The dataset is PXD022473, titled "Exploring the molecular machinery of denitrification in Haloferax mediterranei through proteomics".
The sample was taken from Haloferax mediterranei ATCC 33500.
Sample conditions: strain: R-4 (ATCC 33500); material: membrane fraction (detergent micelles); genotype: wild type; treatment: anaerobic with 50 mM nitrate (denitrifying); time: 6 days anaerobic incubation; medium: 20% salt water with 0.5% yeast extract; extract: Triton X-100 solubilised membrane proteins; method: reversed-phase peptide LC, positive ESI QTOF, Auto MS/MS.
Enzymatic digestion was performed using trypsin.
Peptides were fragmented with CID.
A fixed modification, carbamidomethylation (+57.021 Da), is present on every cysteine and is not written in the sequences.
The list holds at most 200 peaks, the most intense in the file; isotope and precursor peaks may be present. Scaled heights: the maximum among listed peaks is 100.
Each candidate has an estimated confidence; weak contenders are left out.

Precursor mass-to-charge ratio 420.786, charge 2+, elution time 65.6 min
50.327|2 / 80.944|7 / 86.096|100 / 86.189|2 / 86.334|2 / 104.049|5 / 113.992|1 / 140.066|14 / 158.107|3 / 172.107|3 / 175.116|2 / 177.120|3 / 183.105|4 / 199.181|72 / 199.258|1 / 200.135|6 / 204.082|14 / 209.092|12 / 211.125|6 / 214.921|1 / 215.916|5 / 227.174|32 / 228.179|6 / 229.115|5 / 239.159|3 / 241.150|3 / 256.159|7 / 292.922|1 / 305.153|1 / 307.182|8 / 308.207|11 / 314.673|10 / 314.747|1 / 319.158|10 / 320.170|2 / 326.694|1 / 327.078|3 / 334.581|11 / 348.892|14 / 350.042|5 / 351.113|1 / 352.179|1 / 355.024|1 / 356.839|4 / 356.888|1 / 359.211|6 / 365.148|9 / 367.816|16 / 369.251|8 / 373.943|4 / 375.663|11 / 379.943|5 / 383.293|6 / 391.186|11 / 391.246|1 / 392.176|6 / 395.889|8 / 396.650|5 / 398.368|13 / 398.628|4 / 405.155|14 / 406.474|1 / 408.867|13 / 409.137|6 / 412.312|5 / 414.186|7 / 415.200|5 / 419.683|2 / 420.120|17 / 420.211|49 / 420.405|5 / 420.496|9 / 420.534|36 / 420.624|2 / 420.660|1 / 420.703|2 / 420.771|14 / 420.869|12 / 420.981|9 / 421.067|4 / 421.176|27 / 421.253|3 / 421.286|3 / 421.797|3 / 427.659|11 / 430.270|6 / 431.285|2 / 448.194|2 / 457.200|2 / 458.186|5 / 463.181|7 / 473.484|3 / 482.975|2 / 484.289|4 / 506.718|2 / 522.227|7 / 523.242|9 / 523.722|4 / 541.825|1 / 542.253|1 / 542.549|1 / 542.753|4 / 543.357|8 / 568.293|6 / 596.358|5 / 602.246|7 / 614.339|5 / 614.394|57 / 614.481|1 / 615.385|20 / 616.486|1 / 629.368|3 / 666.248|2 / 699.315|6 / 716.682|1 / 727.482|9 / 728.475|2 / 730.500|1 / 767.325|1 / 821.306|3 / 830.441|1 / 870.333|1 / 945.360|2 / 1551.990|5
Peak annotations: [(175.116, "y1"), (430.270, "y4"), (543.357, "y5"), (614.394, "y6"), (727.482, "y7"), (227.174, "b2"), (199.181, "a2"), (86.096, "L/I immonium"), (228.179, "b2 M+1")]
Sequences that fit:
* ILALALAR [0.95]
PTMs: none
Molecular formula: C39H73N11O9
Backbone bonds with an ion: 5 of 7
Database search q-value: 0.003
From protein: MFS transporter (HFX_1345, I3R496)
Protein positions: 9-16
Taxon: Haloferax mediterranei
Residues the ladder does not order: A5-A7